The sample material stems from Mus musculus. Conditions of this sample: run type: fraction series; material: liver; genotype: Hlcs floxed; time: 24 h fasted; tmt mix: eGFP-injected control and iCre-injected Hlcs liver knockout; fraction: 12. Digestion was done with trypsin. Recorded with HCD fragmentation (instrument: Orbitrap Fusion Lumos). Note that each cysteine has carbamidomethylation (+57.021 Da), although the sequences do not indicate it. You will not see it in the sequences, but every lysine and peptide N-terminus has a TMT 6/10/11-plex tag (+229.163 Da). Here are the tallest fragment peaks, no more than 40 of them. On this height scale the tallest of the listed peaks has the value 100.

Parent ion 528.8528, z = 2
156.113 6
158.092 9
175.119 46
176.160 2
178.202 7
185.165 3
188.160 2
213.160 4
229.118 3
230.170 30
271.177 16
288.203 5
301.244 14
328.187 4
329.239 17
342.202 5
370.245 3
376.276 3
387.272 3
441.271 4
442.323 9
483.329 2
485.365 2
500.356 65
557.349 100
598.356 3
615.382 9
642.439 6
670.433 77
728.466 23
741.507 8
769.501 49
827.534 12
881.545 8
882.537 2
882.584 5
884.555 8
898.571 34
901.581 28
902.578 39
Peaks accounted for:
175.119: y1 +R
288.203: y2 +L
387.272: y3 +V
500.356: y4 +L
615.382: y5 +D
728.466: y6 +L
329.239: b1 +V
442.323: b2 +L
557.349: b3 +D
670.433: b4 +L
769.501: b5 +V
882.584: b6 +L
158.092: y1-17
271.177: y2-17
370.245: y3-17
483.329: y4-17
598.356: y5-17
301.244: a1
642.439: a4
741.507: a5
185.165: internal LV-28
213.160: internal LV
229.118: internal LD
328.187: internal DLV
342.202: internal LDL
441.271: internal LDLV
230.170: intact tag
Sequence: VLDLVLR
Posterior probability: 0.99
Modified residues: only the fixed ones
Chemical formula: C46[13C]4H90N11[15N]O12
Matched intensity: 77%
Cleavages seen: 6 of 6
Precursor neutral mass: 1055.691 Da